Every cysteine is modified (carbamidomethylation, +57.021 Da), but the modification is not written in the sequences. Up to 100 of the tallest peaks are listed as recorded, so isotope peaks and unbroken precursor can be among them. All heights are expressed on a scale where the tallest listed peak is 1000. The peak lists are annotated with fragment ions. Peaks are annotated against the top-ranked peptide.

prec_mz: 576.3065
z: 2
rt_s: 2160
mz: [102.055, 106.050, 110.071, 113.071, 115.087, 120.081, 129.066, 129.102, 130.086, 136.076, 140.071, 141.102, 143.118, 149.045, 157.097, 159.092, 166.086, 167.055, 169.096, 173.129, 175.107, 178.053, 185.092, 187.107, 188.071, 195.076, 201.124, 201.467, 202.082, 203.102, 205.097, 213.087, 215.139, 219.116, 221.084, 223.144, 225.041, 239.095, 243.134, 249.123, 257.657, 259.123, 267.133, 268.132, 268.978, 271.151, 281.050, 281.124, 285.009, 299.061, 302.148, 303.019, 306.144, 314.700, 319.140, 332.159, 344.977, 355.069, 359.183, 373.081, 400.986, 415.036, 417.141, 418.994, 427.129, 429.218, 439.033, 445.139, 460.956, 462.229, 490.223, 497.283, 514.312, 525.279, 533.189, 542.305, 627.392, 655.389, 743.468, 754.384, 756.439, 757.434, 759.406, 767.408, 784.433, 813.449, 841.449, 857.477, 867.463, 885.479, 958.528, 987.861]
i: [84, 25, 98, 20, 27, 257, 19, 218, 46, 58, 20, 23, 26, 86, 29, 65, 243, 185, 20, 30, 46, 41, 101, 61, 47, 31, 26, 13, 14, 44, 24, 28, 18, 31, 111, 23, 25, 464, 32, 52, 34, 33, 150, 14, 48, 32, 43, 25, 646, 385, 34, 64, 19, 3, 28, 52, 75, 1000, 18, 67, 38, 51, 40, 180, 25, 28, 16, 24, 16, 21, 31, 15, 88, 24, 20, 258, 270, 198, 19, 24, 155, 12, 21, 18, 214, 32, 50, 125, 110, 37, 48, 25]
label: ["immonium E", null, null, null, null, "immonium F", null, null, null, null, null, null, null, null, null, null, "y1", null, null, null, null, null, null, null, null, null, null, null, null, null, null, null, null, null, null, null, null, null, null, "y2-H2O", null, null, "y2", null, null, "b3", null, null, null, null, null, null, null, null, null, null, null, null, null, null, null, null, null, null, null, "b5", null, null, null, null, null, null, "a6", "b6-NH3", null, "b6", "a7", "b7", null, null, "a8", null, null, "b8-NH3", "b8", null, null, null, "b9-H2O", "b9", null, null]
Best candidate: GGRTGIIETTF - confident
Modifications: none
Formula: C50H82N14O17
Monoisotopic mass: 1150.5982 Da
Error: +0.2 ppm
Intensity explained: 28%
Protein match: Ketol-acid reductoisomerase (NADP(+)) (ilvC, Q9HVA2)
Protein positions: 173-183
Cleavage: one end was not made by the enzyme

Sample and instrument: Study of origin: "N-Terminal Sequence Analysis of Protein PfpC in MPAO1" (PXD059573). Taxonomy: Pseudomonas aeruginosa PAO1. Experimental condition: strain: MPAO1; extract: in-gel protease digest. Proteins were cut into peptides with chymotrypsin. Instrument used: Q Exactive HF.